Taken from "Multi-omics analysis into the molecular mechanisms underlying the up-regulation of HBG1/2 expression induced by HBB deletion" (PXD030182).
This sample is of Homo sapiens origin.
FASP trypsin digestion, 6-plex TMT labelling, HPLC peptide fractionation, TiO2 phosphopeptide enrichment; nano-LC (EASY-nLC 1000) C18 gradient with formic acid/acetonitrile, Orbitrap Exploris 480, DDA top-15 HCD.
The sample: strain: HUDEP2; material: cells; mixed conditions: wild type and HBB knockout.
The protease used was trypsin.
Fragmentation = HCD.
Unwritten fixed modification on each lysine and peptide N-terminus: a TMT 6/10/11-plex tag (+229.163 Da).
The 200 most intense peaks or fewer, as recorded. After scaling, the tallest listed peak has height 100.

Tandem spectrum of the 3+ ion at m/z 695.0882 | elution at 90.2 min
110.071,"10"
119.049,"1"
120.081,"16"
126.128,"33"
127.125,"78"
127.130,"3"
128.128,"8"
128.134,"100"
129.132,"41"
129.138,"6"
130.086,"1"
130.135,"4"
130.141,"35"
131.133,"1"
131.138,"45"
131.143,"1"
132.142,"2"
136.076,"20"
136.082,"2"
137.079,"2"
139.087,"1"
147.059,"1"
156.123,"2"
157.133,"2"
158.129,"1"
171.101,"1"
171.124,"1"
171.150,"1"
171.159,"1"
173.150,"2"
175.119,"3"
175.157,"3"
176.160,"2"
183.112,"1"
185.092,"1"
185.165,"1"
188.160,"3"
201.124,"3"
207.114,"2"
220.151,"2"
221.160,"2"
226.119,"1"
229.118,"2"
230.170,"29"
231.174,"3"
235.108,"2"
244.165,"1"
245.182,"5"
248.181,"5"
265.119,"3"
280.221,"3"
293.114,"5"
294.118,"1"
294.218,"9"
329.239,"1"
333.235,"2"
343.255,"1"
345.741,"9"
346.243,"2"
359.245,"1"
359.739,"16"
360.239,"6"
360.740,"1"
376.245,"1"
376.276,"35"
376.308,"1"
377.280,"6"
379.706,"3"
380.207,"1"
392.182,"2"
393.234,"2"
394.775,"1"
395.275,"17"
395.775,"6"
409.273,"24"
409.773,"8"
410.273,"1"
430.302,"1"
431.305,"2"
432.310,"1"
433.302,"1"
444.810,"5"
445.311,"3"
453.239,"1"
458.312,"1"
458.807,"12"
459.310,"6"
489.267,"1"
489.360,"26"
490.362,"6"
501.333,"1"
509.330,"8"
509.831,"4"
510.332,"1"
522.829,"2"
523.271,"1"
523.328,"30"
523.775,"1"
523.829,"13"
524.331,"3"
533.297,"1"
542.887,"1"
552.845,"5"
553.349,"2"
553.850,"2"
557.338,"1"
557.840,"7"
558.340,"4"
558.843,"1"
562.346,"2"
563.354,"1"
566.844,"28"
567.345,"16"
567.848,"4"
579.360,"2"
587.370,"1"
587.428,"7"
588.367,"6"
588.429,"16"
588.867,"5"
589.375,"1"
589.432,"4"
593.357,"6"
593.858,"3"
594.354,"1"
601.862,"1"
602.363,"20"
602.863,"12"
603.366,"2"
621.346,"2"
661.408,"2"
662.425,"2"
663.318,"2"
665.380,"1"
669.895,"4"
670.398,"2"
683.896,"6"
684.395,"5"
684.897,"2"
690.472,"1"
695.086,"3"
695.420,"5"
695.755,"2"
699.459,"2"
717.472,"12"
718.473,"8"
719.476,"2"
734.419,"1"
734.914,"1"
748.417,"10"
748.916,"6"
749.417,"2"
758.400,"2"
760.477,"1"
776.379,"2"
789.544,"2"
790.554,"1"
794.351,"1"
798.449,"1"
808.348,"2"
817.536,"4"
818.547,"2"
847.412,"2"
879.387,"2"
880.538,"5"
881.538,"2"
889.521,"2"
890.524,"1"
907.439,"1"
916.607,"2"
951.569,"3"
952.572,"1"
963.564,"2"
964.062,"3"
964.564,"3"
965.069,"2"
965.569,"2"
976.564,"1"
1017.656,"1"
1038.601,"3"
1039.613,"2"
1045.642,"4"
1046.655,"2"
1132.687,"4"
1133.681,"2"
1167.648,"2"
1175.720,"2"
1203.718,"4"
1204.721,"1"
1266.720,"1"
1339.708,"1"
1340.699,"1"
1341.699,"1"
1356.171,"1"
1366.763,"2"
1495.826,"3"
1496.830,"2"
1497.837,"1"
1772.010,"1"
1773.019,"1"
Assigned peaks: 128.13 is reporter, 127.13 is reporter, 131.14 is reporter, 129.13 is reporter, 130.14 is reporter, 376.28 is y1, 126.13 is reporter, 523.33 is b5(2+), 230.17 is intact tag, 566.84 is b6(2+), 489.36 is y2, 409.27 is b3(2+), 602.36 is b7(2+), 136.08 is imm. Y, 567.35 is b6(2+) M+1, 588.43 is y3, 359.74 is b2(2+), 523.83 is b5(2+) M+1, 602.86 is b7(2+) M+1, 458.81 is b4(2+), 717.47 is y4, 748.42 is b9(2+), 294.22 is b1(2+), 409.77 is b3(2+) M+1, 718.47 is y4 M+1, 128.13 is reporter, 557.84 is b6-H2O(2+), 587.43 is b1, 129.14 is reporter, 593.36 is b7-H2O(2+), 360.24 is b2(2+) M+1, 490.36 is y2 M+1, 748.92 is b9(2+) M+1, 459.31 is b4(2+) M+1, 377.28 is y1 M+1, 683.90 is b8(2+), 293.11 is internal-YE, 880.54 is y5, 245.18 is y2(2+), 684.40 is b8(2+) M+1, 695.42 is p(3+) M+1, 558.34 is b6-H2O(2+) M+1, 1045.64 is b5, 817.54 is b3, 1203.72 is b7, 567.85 is b6(2+) M+2, 589.43 is y3 M+1, 1132.69 is b6, 130.14 is reporter, 127.13 is reporter, 1038.60 is y7, 265.12 is internal-YE-CO, 1495.83 is b9, 951.57 is y6, 201.12 is internal-VE-CO, 695.09 is p(3+), 231.17 is intact tag M+1, 524.33 is b5(2+) M+2, 593.86 is b7-H2O(2+) M+1, 881.54 is y5 M+1, 1133.68 is b6 M+1, 207.11 is internal-AY-CO, 789.54 is a3, 132.14 is reporter M+1, 1039.61 is y7 M+1, 1167.65 is y8, 229.12 is internal-VE, 137.08 is imm. Y M+1, 749.42 is b9(2+) M+2, 699.46 is y4-H2O, 818.55 is b3 M+1, 916.61 is b4, 719.48 is y4 M+2, 235.11 is internal-AY, 1175.72 is a7, 392.18 is internal-YEV, 684.90 is b8(2+) M+2, 603.37 is b7(2+) M+2, 695.76 is p(3+) M+2, 1496.83 is b9 M+1, 1046.66 is b5 M+1, 1204.72 is b7 M+1, 1017.66 is a5, 131.14 is reporter, 1266.72 is y9, 360.74 is b2(2+) M+2, 690.47 is a2, 1497.84 is b9 M+2, 131.13 is reporter, 294.12 is internal-YE M+1, 410.27 is b3(2+) M+2, 558.84 is b6-H2O(2+) M+2, 790.55 is a3 M+1, 594.35 is b7-H2O(2+) M+2, 952.57 is y6 M+1
Likeliest peptide: KMVVESAYEVIK
Certainty: 0.99
Mods: only the fixed ones | Calculated monoisotopic mass: 2082.2367 Da | Error: +2.9 ppm | Share of listed intensity explained: 78% | Bonds covered: 11 of 11 | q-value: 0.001 | Source protein: L-lactate dehydrogenase B chain (LDHB, P07195) | Location: 233-244 | Observed mass: 2082.243 Da | Order not shown by the fragments: none